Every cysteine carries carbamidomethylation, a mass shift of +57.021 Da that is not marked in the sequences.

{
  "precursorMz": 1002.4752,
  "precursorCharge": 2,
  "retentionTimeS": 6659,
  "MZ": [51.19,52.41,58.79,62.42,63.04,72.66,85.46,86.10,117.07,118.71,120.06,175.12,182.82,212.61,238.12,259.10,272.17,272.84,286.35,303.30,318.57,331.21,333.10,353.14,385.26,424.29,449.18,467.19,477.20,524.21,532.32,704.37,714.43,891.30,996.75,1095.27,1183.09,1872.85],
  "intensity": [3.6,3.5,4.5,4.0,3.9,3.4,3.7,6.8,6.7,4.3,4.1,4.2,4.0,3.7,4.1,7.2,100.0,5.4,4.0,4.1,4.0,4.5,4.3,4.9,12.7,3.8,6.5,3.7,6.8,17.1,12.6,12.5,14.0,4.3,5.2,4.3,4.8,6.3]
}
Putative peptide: EPGSNGPGFNETLGDFIPR (90%)
Modified residues: none | Matched intensity: 57% | Backbone bonds with an ion: 5 of 18 | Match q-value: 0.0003 | Source protein: 2-oxoglutarate reductase (CNAG_00774, J9VML7) | Location: 356-374 | Observed mass: 2002.936 Da | Order taken from the database: E1-L13, G14-D15
Explained peaks: Imm-L/I at 86.10, y1 at 175.12, internal GSN at 259.10, y2 at 272.17, b4-H2O at 353.14, y3 at 385.26, b5-H2O at 467.19, b6-H2O at 524.21, y4 at 532.32, y6 at 704.37

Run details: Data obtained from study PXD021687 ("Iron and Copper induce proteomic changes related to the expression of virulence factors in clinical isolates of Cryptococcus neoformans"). The sample is from Cryptococcus neoformans VNI. Sample details: strain: clinical isolate 2807 (VNI); material: cytoplasmic protein extract of yeast cells; medium: minimal medium. The proteins had been digested by trypsin. Instrument = Q Exactive HF.